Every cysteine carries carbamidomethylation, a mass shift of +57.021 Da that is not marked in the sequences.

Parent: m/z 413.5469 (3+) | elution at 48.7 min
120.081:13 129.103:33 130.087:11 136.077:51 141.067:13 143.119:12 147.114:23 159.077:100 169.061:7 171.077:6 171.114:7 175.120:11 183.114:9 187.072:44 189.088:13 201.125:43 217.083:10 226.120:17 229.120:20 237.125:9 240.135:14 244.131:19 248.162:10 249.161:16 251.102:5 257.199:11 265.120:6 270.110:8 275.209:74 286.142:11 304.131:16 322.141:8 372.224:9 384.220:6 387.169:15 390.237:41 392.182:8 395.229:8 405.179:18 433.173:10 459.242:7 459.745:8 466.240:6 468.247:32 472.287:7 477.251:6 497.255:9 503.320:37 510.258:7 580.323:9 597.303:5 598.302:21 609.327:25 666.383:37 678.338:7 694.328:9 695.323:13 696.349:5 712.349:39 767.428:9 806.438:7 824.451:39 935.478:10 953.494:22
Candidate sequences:
#1 DAVEGTYIDKK (confident, 99%)
Mods: none
Formula: C54H87N13O20
Calculated monoisotopic mass: 1237.6190 Da
Matched intensity: 67%
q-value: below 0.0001
Protein match: Small ribosomal subunit protein uS17 (rps-11, Q20206)
Location: 46-56
Protein's organism: Caenorhabditis elegans
Measured neutral mass: 1237.619 Da
Order taken from the database: D1-A2
Interpreted peaks: 147.114 y1 +K, 275.209 y2 +K, 390.237 y3 +D, 503.320 y4 +I, 666.383 y5 +Y, 767.428 y6 +T, 384.220 y6(2+), 824.451 y7 +G, 953.494 y8 +E, 477.251 y8(2+), 187.072 b2 +DA, 286.142 b3 +V, 129.103 y1-H2O, 130.087 y1-NH3, 257.199 y2-H2O, 372.224 y3-H2O, 806.438 y7-H2O, 935.478 y8-H2O, 468.247 y8-H2O(2+), 169.061 b2-H2O, 159.077 a2, 143.119 int AV-CO, 171.114 int AV, 201.125 int VE-CO, 229.120 int VE, 237.125 int TY-CO, 244.131 int DK, 265.120 int TY, 304.131 int GTY-H2O, 322.141 int GTY, 392.182 int YID, 136.077 immonium Y

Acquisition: Organism of origin: Caenorhabditis elegans. Experimental condition: material: whole body; genotype: wild type; treatment: Pseudomonas lurida MYb11; time: 12 h post L4 (young adult); medium: peptone-free medium plates. Protein digestion was performed with trypsin. Recorded with HCD fragmentation (instrument: Orbitrap Fusion Lumos).